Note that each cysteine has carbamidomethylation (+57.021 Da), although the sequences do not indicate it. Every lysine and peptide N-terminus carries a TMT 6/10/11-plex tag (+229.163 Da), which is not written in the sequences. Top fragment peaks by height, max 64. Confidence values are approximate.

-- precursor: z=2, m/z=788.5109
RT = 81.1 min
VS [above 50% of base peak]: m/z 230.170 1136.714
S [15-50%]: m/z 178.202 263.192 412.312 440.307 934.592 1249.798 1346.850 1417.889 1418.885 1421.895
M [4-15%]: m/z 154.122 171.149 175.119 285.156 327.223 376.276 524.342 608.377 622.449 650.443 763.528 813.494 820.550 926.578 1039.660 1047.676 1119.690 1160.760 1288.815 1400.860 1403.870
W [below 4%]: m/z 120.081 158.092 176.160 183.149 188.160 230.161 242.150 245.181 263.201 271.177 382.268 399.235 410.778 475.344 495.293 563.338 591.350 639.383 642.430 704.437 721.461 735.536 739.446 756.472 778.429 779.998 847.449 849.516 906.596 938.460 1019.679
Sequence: PLPILGNLLQLR
Estimated confidence: near certain
Monoisotopic mass: 1575.0075 Da | Precursor mass error: -0.2 ppm | Explained intensity: 58% | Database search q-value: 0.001 | Observed mass: 1575.007 Da
Explained peaks: y10 (1136.714), cleaved tag (230.170), a2 (412.312), b2 (440.307), b7 (934.592), y11 (1249.798), y8 (926.578), b4 (650.443), b8 (1047.676), y7 (813.494), y1 (175.119), b6 (820.550), b9 (1160.760), y9 (1039.660), b5 (763.528), b1 (327.223), b10 (1288.815), y10-NH3 (1119.690), int LGN (285.156), a4 (622.449), int PILGNL (608.377), int PILGN (495.293), precursor-NH3++ (779.998), a5 (735.536), y6-NH3 (739.446), a8 (1019.679), y2-NH3 (271.177), y5 (642.430), y6 (756.472), y1-NH3 (158.092), int LQ (242.150), y3-NH3 (399.235), a7 (906.596)

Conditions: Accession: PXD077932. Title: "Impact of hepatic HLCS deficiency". Sample origin: Mus musculus. Sample conditions: run type: fraction series; material: liver; genotype: Hlcs floxed; time: 24 h fasted; tmt mix: eGFP-injected control and iCre-injected Hlcs liver knockout; fraction: 22. Digested with trypsin. Instrument: Orbitrap Fusion Lumos, HCD.